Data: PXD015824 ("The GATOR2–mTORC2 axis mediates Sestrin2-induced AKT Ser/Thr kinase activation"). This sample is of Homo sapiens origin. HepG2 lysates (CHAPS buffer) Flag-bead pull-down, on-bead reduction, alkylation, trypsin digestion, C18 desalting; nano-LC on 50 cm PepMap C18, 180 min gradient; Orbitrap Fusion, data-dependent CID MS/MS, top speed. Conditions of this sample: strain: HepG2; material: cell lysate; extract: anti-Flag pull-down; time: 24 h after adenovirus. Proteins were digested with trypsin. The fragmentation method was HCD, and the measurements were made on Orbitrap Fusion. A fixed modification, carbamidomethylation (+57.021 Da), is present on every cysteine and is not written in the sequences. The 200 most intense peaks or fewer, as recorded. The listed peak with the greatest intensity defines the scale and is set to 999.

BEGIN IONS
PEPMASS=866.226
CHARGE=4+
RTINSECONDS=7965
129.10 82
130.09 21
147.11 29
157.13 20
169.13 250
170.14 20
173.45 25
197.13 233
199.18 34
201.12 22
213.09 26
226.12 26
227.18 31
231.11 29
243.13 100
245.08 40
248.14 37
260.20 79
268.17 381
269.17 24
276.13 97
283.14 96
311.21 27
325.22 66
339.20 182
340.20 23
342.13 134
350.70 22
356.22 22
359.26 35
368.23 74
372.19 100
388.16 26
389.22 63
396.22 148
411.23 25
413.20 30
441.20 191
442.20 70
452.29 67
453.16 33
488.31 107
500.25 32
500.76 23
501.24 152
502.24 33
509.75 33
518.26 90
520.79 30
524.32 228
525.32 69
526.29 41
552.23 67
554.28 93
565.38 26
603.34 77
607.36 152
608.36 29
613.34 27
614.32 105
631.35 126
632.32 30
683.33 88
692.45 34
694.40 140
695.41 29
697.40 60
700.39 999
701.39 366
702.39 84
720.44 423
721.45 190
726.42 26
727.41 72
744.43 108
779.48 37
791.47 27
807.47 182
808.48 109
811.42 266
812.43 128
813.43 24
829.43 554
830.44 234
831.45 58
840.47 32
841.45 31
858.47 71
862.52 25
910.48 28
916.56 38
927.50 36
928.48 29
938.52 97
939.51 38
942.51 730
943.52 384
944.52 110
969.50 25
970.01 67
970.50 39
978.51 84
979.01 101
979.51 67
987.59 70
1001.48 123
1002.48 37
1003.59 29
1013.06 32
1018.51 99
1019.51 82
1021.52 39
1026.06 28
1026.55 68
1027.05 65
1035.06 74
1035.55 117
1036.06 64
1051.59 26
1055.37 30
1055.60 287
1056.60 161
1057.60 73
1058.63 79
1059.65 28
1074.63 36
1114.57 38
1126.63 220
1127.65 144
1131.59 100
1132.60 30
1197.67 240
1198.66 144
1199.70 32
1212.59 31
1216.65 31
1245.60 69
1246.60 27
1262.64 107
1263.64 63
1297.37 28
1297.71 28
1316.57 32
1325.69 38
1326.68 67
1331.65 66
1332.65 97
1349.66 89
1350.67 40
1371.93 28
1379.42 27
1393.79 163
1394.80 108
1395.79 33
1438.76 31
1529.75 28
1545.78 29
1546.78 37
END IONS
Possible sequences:
  QFLELLNCLMSPVKPQGIPVAALLEPDEVLK 99%
Modified residues: only the fixed ones
Formula: C158H261N37O45S2
Intensity explained: 74%
Bonds covered: 24 of 30
Organism: Homo sapiens
Identified fragments: 129.10 -> y1-H2O+, 130.09 -> y1-NH3+, 147.11 -> y1+, 169.13 -> internal PV-CO, 170.14 -> internal PV-CO isotope, 197.13 -> internal PV, 199.18 -> internal LL-CO, 213.09 -> internal PD, 226.12 -> internal PQ, 227.18 -> internal LL, 243.13 -> internal LE, 245.08 -> internal DE, 248.14 -> a2+, 260.20 -> y2+, 268.17 -> internal GIP, 269.17 -> internal GIP isotope, 276.13 -> b2+, 283.14 -> internal PQG, 325.22 -> internal PVK, 339.20 -> internal PVAA, 340.20 -> internal PVAA isotope, 342.13 -> internal EPD, 350.70 -> y6++, 356.22 -> internal LEL, 359.26 -> y3+, 372.19 -> b3-NH3+, 388.16 -> internal LNC, 389.22 -> b3+, 396.22 -> internal PQGI, 411.23 -> internal KPQG, 441.20 -> internal PDEV, 442.20 -> internal PDEV isotope, 452.29 -> internal PVAAL, 488.31 -> y4+, 500.25 -> b4-H2O+, 501.24 -> b4-NH3+, 502.24 -> b4-NH3+ isotope, 518.26 -> b4+, 554.28 -> internal PDEVL, 565.38 -> internal PVAALL, 603.34 -> y5+, 607.36 -> internal PVKPQG, 608.36 -> internal PVKPQG isotope, 613.34 -> b5-H2O+, 614.32 -> b5-NH3+, 631.35 -> b5+, 697.40 -> y13++, 700.39 -> y6+, 701.39 -> y6+ isotope, 726.42 -> b6-H2O+, 727.41 -> b6-NH3+, 744.43 -> b6+, 811.42 -> y7-H2O+, 829.43 -> y7+, 830.44 -> y7+ isotope, 840.47 -> b7-H2O+, 841.45 -> b7-NH3+, 858.47 -> b7+, 942.51 -> y8+, 943.52 -> y8+ isotope, 944.52 -> y8+ 2nd isotope, 969.50 -> b17-H2O++, 978.51 -> b17++, 979.01 -> b17++ isotope, 979.51 -> b17++ 2nd isotope, 1001.48 -> b8-NH3+, 1002.48 -> b8-NH3+ isotope, 1018.51 -> b8+, 1019.51 -> b8+ isotope, 1026.06 -> b18-H2O++, 1026.55 -> b18-NH3++, 1027.05 -> b18-NH3++ isotope, 1035.06 -> b18++, 1055.60 -> y9+, 1056.60 -> y9+ isotope, 1057.60 -> y9+ 2nd isotope, 1114.57 -> b9-NH3+, 1126.63 -> y10+, 1131.59 -> b9+, 1132.60 -> b9+ isotope, 1197.67 -> y11+, 1198.66 -> y11+ isotope, 1245.60 -> b10-NH3+, 1246.60 -> b10-NH3+ isotope, 1262.64 -> b10+, 1263.64 -> b10+ isotope, 1331.65 -> b11-H2O+, 1332.65 -> b11-NH3+, 1349.66 -> b11+, 1350.67 -> b11+ isotope, 1393.79 -> y13+, 1394.80 -> y13+ isotope, 1395.79 -> y13+ 2nd isotope, 1545.78 -> b13+, 1546.78 -> b13+ isotope